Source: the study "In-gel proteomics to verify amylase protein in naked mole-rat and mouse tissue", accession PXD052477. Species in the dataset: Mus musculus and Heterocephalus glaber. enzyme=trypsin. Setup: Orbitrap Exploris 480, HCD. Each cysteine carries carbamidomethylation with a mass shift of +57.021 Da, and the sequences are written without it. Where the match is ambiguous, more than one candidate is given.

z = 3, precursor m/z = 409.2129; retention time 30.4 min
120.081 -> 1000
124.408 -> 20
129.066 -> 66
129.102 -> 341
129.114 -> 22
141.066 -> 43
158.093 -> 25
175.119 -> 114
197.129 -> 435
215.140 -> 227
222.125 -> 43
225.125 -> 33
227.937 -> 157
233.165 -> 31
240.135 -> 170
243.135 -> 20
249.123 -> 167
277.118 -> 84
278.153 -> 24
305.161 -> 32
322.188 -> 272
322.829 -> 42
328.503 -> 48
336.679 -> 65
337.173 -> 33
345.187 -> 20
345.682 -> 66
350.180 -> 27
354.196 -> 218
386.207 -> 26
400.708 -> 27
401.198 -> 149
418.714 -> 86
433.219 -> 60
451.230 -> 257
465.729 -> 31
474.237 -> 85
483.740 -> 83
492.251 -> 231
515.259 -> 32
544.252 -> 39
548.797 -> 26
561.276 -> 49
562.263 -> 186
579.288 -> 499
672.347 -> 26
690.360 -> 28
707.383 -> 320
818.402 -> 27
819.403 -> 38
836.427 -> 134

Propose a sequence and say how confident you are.
ELFEKQEFR
Posterior probability: 0.99

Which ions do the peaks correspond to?
mz,ion
120.081,imm F
129.114,imm R
158.093,y1-NH3
175.119,y1
215.140,a2
225.125,b2-H2O
243.135,b2
249.123,FE-CO internal
277.118,FE internal
305.161,y2-NH3
322.188,y2
328.503,y7³⁺
345.187,y5-H2O²⁺
345.682,y5-NH3²⁺
354.196,y5²⁺
386.207,EKQ internal
418.714,y6²⁺
433.219,y3-H2O
451.230,y3
483.740,y7-NH3²⁺
492.251,y7²⁺
548.797,y8²⁺
561.276,y4-H2O
562.263,y4-NH3
579.288,y4
690.360,y5-NH3
707.383,y5
819.403,y6-NH3
836.427,y6